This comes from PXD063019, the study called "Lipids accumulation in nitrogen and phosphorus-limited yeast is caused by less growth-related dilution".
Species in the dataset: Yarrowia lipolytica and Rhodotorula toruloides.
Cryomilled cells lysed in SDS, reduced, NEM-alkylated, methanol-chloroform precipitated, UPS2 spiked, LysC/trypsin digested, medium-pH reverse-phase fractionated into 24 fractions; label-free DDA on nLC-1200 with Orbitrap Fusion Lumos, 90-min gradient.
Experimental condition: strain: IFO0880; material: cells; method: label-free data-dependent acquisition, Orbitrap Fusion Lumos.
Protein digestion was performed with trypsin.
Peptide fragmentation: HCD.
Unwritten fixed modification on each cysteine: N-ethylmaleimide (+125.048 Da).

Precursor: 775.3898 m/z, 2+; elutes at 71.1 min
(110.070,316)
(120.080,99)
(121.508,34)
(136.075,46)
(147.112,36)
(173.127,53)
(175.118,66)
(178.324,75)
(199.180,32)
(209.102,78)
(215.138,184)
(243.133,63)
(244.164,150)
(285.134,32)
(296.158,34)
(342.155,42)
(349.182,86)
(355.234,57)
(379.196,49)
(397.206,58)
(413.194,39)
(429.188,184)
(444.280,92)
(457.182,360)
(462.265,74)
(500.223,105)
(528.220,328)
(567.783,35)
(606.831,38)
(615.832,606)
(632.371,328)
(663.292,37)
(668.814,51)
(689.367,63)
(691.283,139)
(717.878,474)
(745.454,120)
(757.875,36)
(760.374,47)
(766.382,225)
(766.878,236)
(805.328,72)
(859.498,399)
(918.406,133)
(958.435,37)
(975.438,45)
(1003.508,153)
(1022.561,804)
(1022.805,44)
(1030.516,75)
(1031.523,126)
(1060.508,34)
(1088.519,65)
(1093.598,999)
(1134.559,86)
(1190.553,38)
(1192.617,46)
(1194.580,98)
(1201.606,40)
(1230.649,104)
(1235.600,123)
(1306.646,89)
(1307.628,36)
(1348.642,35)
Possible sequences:
1) DGFHAYNIGLLSSR - 99%
Mods: none; Theoretical neutral mass: 1548.7685 Da; Explained intensity: 76%; Cleavages seen: 12 of 13; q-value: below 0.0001; Cleavage: one end was not made by the enzyme; Residues the ladder does not order: none
Peaks accounted for:
110.070 → immonium H
120.080 → immonium F
136.075 → immonium Y
175.118 → y1
209.102 → internal-HA
285.134 → internal-FH
342.155 → internal-GFH
349.182 → y3
413.194 → internal-GFHA
429.188 → a4
457.182 → b4
462.265 → y4
500.223 → a5
528.220 → b5
606.831 → y11-18(2+)
615.832 → y11(2+)
632.371 → y6
663.292 → a6
689.367 → y12(2+)
691.283 → b6
717.878 → y13(2+)
745.454 → y7
766.382 → p-18(2+)
766.878 → p-17(2+)
805.328 → b7
859.498 → y8
918.406 → b8
975.438 → b9
1022.561 → y9
1088.519 → b10
1093.598 → y10
1201.606 → b11
1230.649 → y11